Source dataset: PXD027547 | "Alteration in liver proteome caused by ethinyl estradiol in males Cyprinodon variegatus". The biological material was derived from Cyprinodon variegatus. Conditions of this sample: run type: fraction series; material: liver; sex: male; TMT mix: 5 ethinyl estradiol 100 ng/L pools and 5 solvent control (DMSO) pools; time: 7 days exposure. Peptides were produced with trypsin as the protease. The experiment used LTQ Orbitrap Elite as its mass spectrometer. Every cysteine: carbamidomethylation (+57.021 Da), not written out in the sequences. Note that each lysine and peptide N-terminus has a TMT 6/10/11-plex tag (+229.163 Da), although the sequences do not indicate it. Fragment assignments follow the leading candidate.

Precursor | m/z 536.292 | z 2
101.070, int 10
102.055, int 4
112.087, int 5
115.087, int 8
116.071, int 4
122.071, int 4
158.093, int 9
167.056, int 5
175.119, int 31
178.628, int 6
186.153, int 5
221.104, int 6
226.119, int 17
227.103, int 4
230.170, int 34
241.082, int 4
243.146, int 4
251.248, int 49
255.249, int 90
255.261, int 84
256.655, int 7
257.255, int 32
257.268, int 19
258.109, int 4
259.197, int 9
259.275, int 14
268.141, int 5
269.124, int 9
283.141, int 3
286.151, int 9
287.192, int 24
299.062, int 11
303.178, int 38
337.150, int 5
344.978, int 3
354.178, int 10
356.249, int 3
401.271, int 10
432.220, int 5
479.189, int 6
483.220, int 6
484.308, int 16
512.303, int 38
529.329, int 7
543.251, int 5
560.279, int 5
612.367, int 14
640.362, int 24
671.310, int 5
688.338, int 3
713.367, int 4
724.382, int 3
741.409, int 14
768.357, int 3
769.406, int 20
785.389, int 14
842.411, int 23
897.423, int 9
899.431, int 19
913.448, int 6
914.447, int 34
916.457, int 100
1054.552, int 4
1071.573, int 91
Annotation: 175.12 [y1]; 303.18 [y2]; 432.22 [y3]; 560.28 [y4]; 688.34 [y5]; 785.39 [y6]; 287.19 [b1]; 512.30 [b3]; 640.36 [b4]; 769.41 [b5]; 158.09 [y1-NH3]; 286.15 [y2-NH3]; 543.25 [y4-NH3]; 671.31 [y5-NH3]; 768.36 [y6-NH3]; 259.20 [a1]; 356.25 [a2]; 484.31 [a3]; 612.37 [a4]; 741.41 [a5]; 1071.57 [precursor]; 354.18 [internal-PQQ]; 483.22 [internal-PQQE]; 101.07 [imm. Q]; 102.06 [imm. E]; 112.09 [imm. R-NH3]; 230.17 [whole tag]
Possible identities:
  GPQQEQR	99%
Theoretical neutral mass: 1070.5672 Da | Matched intensity: 42% | Protein match: Nipsnap homolog 3A (C. elegans) (A0A3Q2DSA3) | Location: 31-37 | Organism: Cyprinodon variegatus | Peptide ends: one end was not made by the enzyme